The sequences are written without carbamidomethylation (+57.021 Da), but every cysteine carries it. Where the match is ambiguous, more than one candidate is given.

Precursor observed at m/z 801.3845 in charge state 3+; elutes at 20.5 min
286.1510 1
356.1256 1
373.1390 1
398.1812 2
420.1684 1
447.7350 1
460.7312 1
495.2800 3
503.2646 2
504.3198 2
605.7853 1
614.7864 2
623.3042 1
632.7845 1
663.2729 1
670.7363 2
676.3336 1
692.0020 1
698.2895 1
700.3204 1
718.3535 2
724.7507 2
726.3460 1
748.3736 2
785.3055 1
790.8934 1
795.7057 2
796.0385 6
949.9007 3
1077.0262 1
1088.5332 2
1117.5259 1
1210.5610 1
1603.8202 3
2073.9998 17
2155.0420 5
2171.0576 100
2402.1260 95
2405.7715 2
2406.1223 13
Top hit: CAPPGNKPETSEENACRPFLK [0.90]
Modifications: only the fixed ones | Molecular formula: C101H160N30O34S2 | Bond coverage: 5 of 20 | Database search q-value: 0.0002 | Taxon: Caulobacter vibrioides | Neutral mass: 2401.132 Da | Residues the ladder does not order: C1-A2, P4-E9, T10-E13, N14-R17, P18-K21
Assigned peaks:
2171.06 y19
2402.13 prec
2074.00 y18
796.04 prec-NH3+++ M+1
949.90 b17++
795.71 prec-NH3+++
503.26 y8++
504.32 y4
692.00 y18+++
1077.03 y19-H2O++
726.35 y12++
1117.53 y9-NH3
623.30 y10-H2O++

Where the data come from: Organism of origin: Caulobacter vibrioides NA1000. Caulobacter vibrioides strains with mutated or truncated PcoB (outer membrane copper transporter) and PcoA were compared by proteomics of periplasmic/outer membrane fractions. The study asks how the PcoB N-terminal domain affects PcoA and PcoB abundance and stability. Sample details: strain: NA1000; medium: PYE. Proteins were cut into peptides with trypsin. Run on timsTOF Pro.